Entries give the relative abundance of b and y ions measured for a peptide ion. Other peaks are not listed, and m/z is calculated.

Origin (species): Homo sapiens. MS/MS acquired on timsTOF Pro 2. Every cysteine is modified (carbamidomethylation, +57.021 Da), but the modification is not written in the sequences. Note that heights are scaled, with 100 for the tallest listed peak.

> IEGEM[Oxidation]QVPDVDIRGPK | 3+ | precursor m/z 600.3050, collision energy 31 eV
392.74=100 = y7²⁺
429.20=41 = b4
498.78=46 = y9²⁺
548.31=59 = y10²⁺
570.37=12 = y5
576.23=19 = b5
685.40=24 = y6
685.86=32 = y12²⁺
704.29=9 = b6
778.89=49 = y14²⁺
784.47=10 = y7
843.41=19 = y15²⁺
899.49=34 = y8
996.55=100 = y9
1095.62=55 = y10

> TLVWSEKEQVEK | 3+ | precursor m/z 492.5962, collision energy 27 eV
215.14=72 = b2
276.16=11 = y2
375.22=25 = y3
380.71=32 = y6²⁺
488.75=55 = y8²⁺
500.29=61 = b4
503.28=43 = y4
581.79=100 = y9²⁺
631.32=92 = y10²⁺
632.33=64 = y5
665.34=36 = b11²⁺
687.87=68 = y11²⁺
760.42=11 = y6
889.46=75 = y7
976.49=66 = y8
1101.56=51 = b9
1162.57=13 = y9

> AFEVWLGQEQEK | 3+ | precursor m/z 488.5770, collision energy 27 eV
509.25=47 = y8²⁺
533.26=40 = y4
623.31=62 = y10²⁺
633.30=100 = b5
718.34=73 = y6
746.39=90 = b6

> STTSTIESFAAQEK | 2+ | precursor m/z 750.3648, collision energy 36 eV
276.16=18 = y2
290.13=24 = b3
377.17=8 = b4
404.21=23 = y3
475.25=37 = y4
478.21=10 = b5
546.29=30 = y5
591.30=9 = b6
693.36=20 = y6
780.39=33 = y7
909.43=100 = y8
1022.52=22 = y9
1025.48=23 = b10
1123.56=25 = y10
1210.59=18 = y11
1311.64=24 = y12

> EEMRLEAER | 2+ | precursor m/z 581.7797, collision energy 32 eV
304.16=99 = y2
375.20=96 = y3
504.24=70 = y4
546.23=33 = b4
617.33=100 = y5
659.32=12 = b5
788.36=63 = b6
859.40=23 = b7
988.44=23 = b8

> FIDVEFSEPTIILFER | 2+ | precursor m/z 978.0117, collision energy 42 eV
304.16=98 = y2
376.19=100 = b3
451.23=19 = y3
564.31=42 = y4
838.40=42 = b7
1204.66=87 = y10

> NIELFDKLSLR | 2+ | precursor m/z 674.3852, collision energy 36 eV
228.13=33 = b2
357.18=35 = b3
375.24=30 = y3
470.26=100 = b4
488.32=49 = y4
616.41=57 = y5
617.33=60 = b5
731.44=64 = y6
878.51=100 = y7
991.59=69 = y8
1060.57=42 = b9
1120.64=67 = y9

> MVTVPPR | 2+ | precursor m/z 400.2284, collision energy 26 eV
332.16=26 = b3
369.22=58 = y3
431.23=71 = b4
468.29=32 = y4
569.34=100 = y5
668.41=45 = y6

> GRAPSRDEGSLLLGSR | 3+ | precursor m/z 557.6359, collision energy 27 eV
370.69=97 = b7²⁺
435.21=100 = b8²⁺
463.73=35 = b9²⁺
469.25=65 = b5
545.34=35 = y5
620.33=58 = b12²⁺
658.42=75 = y6
676.87=42 = b13²⁺
729.39=64 = y14²⁺
748.89=33 = b15²⁺
802.48=46 = y8

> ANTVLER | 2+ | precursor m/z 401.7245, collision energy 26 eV
287.14=18 = b3
304.16=25 = y2
417.25=100 = y3
499.29=6 = b5
516.31=41 = y4
628.33=6 = b6

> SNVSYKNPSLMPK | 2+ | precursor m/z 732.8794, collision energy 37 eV
244.17=67 = y2
301.15=24 = b3
375.21=74 = y3
388.18=100 = b4
551.25=41 = b5
575.32=24 = y5
672.37=68 = y6
679.34=54 = b6
786.42=24 = y7
793.38=39 = b7
914.51=31 = y8
1077.58=44 = y9
1090.55=23 = b10
1164.61=52 = y10
1221.59=38 = b11
1263.68=45 = y11
1318.65=57 = b12

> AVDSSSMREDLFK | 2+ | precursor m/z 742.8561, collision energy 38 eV
294.18=63 = y2
407.27=100 = y3
460.20=32 = b5
522.29=53 = y4
547.24=10 = b6
651.33=18 = y5
807.44=11 = y6
834.38=20 = b8
938.48=37 = y7
963.42=23 = b9
1025.51=19 = y8
1078.45=54 = b10
1112.54=36 = y9
1191.53=84 = b11
1199.57=20 = y10
1314.60=42 = y11
1338.60=52 = b12

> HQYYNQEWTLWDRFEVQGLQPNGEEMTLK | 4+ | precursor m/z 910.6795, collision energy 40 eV
260.20=55 = y2
361.24=14 = y3
429.19=16 = b3
509.75=15 = y9²⁺
592.25=34 = b4
625.76=36 = b9²⁺
921.43=14 = y8
963.40=100 = b7
1018.49=60 = y9
1098.50=33 = b16²⁺
1149.47=36 = b8
1162.53=75 = b17²⁺
1191.04=74 = b18²⁺
1247.58=44 = b19²⁺
1259.63=79 = y11
1316.65=42 = y12
1444.71=67 = y13

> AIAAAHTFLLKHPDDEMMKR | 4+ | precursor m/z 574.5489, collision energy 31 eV
511.23=100 = y8²⁺
565.29=98 = y4
579.76=73 = y9²⁺
694.34=25 = y5
809.36=95 = y6
880.94=57 = y14²⁺
896.50=32 = b9
924.39=30 = y7
949.47=59 = y15²⁺
1009.58=80 = b10
1021.44=50 = y8
1158.50=27 = y9
1286.60=23 = y10
1399.68=100 = y11